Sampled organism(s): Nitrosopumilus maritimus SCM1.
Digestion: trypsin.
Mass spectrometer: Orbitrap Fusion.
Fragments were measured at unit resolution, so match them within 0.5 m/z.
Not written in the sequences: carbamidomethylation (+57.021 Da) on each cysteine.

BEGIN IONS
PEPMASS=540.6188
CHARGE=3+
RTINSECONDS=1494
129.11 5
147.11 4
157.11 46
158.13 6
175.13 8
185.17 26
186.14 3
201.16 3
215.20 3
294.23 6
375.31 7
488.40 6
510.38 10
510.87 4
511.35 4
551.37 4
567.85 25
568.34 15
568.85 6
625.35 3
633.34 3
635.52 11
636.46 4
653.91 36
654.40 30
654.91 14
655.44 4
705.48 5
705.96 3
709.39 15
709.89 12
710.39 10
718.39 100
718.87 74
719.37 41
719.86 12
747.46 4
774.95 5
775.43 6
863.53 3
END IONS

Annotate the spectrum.
157.11 -> a2 or y1-H2O; 175.13 -> y1; 185.17 -> b2; 375.31 -> y3; 488.40 -> y4; 510.38 -> y8++; 567.85 -> y9++; 625.35 -> y10++; 635.52 -> y5; 636.46 -> y5 isotope; 653.91 -> y11++; 709.39 -> y12-H2O++; 718.39 -> y12++; 774.95 -> y13++; 863.53 -> y7

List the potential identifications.
  ALEGDDREVFITVR - 99%

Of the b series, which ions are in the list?
b2.

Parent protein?
FeS assembly ATPase SufC (Nmar_0516, A9A1Z9), residues 111 to 124.